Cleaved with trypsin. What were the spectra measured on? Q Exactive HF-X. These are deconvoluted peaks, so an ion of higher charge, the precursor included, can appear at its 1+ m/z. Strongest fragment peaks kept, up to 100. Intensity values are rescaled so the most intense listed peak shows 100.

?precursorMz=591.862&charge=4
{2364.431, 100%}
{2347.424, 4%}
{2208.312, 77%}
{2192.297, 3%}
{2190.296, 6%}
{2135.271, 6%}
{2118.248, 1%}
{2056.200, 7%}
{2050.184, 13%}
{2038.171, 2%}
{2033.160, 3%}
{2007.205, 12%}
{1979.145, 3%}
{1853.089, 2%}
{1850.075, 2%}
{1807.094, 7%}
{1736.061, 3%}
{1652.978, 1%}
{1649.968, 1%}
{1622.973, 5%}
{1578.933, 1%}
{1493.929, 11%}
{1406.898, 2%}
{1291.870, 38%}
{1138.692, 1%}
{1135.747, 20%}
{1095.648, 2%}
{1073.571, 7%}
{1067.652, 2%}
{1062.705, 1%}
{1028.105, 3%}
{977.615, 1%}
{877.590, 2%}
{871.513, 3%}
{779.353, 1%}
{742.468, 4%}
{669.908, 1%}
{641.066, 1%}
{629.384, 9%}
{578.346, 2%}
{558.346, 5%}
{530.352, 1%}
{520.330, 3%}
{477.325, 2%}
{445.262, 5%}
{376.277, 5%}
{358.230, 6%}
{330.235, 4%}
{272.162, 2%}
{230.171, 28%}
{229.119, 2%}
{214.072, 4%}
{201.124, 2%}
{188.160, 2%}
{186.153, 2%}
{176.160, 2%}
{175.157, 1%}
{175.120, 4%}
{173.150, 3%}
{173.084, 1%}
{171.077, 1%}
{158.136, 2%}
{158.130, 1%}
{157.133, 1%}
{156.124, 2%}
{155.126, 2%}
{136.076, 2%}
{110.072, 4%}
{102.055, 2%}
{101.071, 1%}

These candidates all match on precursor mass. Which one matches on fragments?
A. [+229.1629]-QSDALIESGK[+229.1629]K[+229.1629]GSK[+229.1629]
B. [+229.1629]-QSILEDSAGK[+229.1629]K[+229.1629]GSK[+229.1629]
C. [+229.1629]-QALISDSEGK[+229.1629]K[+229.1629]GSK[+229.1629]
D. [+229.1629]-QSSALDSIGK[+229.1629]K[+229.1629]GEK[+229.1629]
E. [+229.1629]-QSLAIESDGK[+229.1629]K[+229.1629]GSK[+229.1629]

[+229.1629]-QSLAIESDGK[+229.1629]K[+229.1629]GSK[+229.1629] (E). b and y ions with a match: 8 for A, 10 for B, 9 for C, 4 for D and 17 for E.

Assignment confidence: 0.99
Peak assignments:
  101.071 Q immonium
  102.055 E immonium
  230.171 cleaved tag
  272.162 internal SLA
  330.235 a1
  358.230 b1
  376.277 y1
  445.262 b2
  520.330 y3
  530.352 a3
  558.346 b3
  629.384 b4
  742.468 b5
  871.513 b6
  877.590 y4
  1073.571 b8
  1291.870 y6
  1406.898 y7
  1493.929 y8
  1622.973 y9
  1736.061 y10
  1807.094 y11
  2007.205 y13
  2364.431 precursor